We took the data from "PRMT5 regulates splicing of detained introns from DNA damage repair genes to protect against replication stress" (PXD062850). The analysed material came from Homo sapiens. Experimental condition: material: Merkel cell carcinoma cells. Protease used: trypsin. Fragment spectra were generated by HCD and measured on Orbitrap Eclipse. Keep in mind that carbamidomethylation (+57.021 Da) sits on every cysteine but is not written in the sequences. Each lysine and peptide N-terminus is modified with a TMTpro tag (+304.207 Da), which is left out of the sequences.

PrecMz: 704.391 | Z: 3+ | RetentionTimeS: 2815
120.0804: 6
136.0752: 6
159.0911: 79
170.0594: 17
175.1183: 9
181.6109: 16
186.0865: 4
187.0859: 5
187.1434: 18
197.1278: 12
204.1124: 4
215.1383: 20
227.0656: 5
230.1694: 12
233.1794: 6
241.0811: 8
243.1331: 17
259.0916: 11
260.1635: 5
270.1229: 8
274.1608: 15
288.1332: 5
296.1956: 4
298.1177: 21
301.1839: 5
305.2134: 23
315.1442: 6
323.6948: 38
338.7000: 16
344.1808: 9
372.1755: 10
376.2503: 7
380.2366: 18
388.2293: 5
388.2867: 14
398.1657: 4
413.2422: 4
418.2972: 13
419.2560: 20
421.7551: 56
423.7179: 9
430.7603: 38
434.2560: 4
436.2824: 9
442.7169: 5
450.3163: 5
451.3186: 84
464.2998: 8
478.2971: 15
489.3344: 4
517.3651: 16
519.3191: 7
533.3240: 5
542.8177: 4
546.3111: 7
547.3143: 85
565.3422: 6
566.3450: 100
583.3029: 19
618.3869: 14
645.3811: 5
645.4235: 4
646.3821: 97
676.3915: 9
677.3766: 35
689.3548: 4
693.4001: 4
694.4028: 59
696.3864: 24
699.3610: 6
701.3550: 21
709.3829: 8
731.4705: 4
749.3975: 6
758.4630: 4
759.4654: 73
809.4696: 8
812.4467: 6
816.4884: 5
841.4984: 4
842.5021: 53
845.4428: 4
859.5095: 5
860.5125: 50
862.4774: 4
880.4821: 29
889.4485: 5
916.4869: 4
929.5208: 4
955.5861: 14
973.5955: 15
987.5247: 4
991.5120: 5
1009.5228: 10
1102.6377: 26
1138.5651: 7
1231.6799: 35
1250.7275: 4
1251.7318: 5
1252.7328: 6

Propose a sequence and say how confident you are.
NQVLTLEEWQDK [confident]

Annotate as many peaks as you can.
Imm-W at 159.09, int. LT-CO at 187.14, int. LT-H2O at 197.13, int. LT at 215.14, int. EE-H2O at 241.08, int. LE at 243.13, int. EE at 259.09, cleaved tag at 305.21, int. WQ at 315.14, y3-H2O^2+ at 338.70, int. TLE at 344.18, int. LEE at 372.18, b1 at 419.26, y1 at 451.32, a2 at 519.32, b2 at 547.31, y2 at 566.35, a3 at 618.39, b3 at 646.38, y3-H2O at 676.39, y3-NH3 at 677.38, y3 at 694.40, a4 at 731.47, b4 at 759.47, b5-H2O at 842.50, b5 at 860.51, y4-H2O at 862.48, y4 at 880.48, b6-H2O at 955.59, b6 at 973.60, y5-H2O at 991.51, y5 at 1009.52, b7 at 1102.64, y6 at 1138.57, b8 at 1231.68
Likely also present: YDILASEDVEGQEAATLPSEGGVR/4 at m/z 703.35, with y1 at 175.12, y4 at 388.23, b2 at 583.30, b3 at 696.39, y7 at 701.36, b4 at 809.47